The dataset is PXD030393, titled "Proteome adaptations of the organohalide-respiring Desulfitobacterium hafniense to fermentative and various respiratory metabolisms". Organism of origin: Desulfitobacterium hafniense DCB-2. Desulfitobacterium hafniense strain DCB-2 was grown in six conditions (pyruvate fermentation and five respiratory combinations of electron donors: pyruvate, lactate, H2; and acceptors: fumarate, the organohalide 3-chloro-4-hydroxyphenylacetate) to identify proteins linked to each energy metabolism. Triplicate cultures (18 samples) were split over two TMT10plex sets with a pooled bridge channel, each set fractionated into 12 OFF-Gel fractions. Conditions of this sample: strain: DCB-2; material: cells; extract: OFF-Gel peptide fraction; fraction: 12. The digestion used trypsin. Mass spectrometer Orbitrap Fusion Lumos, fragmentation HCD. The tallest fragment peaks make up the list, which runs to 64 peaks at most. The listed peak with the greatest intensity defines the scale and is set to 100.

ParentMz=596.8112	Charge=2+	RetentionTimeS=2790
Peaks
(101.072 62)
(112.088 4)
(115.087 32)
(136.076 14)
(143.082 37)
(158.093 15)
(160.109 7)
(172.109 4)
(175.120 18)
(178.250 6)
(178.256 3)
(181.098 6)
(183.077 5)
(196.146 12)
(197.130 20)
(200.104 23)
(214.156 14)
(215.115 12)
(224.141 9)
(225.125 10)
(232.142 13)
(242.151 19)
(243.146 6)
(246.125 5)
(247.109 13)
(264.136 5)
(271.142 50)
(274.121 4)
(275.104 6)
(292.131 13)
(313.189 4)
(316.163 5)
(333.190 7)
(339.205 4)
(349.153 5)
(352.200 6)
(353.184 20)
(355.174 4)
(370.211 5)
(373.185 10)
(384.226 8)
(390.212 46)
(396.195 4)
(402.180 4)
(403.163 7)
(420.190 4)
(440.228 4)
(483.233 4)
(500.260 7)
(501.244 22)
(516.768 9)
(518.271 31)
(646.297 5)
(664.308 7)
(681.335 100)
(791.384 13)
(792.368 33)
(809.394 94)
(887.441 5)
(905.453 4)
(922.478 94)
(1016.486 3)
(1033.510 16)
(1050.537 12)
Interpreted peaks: 175.120 y1 +R; 232.142 y2 +G; 333.190 y3 +T; 390.212 y4 +G; 518.271 y5 +Q; 681.335 y6 +Y; 809.394 y7 +Q; 922.478 y8 +L; 1050.537 y9 +Q; 143.082 b2 +AA; 271.142 b3 +Q; 384.226 b4 +L; 158.093 y1-NH3; 215.115 y2-NH3; 316.163 y3-NH3; 373.185 y4-NH3; 500.260 y5-H2O; 501.244 y5-NH3; 664.308 y6-NH3; 791.384 y7-H2O; 792.368 y7-NH3; 396.195 y7-H2O²⁺; 905.453 y8-NH3; 1033.510 y9-NH3; 516.768 y9-H2O²⁺; 115.087 a2; 243.146 a3; 172.109 int(AQ-CO); 200.104 int(AQ); 214.156 int(QL-CO); 242.151 int(QL); 264.136 int(QY-CO); 292.131 int(QY); 313.189 int(AQL); 349.153 int(YQG); 370.211 int(QLQ); 420.190 int(QYQ); 101.072 imm. Q; 112.088 imm. R-NH3; 136.076 imm. Y
Interpretation: AAQLQYQGTGR
Reliability: 99%
Explained intensity: 84% | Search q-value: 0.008 | Measured neutral mass: 1191.608 Da